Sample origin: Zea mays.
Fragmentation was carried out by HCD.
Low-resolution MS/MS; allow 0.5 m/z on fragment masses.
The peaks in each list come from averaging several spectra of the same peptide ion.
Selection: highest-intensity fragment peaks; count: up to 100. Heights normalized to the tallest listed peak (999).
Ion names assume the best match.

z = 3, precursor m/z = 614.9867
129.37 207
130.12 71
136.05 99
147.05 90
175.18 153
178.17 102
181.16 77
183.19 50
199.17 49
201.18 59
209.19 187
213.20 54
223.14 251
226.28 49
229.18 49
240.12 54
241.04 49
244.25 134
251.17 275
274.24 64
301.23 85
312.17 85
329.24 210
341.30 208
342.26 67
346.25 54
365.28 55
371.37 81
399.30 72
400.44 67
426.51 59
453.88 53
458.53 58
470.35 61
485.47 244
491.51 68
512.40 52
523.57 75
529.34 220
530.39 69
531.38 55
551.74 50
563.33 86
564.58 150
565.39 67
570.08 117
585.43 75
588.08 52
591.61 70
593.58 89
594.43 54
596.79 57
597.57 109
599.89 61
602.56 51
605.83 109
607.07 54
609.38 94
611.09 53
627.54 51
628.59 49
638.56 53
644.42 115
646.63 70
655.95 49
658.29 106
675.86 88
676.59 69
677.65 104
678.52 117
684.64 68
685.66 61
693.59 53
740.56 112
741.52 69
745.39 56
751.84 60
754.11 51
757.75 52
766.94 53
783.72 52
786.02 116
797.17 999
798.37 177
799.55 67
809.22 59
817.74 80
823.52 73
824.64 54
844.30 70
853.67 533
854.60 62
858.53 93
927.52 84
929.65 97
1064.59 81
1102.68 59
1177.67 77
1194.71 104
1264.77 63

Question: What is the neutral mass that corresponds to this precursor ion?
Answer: Taking the proton mass 1.00728 off the m/z and then multiplying by 3 gives 1841.938 Da.

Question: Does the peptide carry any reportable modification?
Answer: No, there is none to report.

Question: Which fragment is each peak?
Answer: y1 (175.18); y3 (329.24); y5 (529.34); y6 (644.42); y7++ (371.37); y9 (927.52); y12 (1194.71); y13++ (675.86); y14++ (740.56); y15++ (797.17); y16++ (853.67); b2 (251.17); b10 (1102.68); b12++ (658.29); b13++ (693.59); y3-NH3 (312.17); b3-H2O (346.25); a2 (223.14); prec-H2O+++ (609.38); y5 M+1 (530.39)

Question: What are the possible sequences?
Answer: HLLERPAVEGPDAEPGR
Match confidence: 99%

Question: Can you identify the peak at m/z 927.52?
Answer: You are looking at y9 at m/z 927.52, which corresponds to the last 9 residues (EGPDAEPGR), charge 1+.

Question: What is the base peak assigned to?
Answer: mz=797.17; ion=y15++; description=the last 15 residues (LERPAVEGPDAEPGR), charge 2+

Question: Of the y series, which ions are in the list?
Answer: y1, y3, y5, y6, y7, y9, y12, y13, y14, y15 and y16.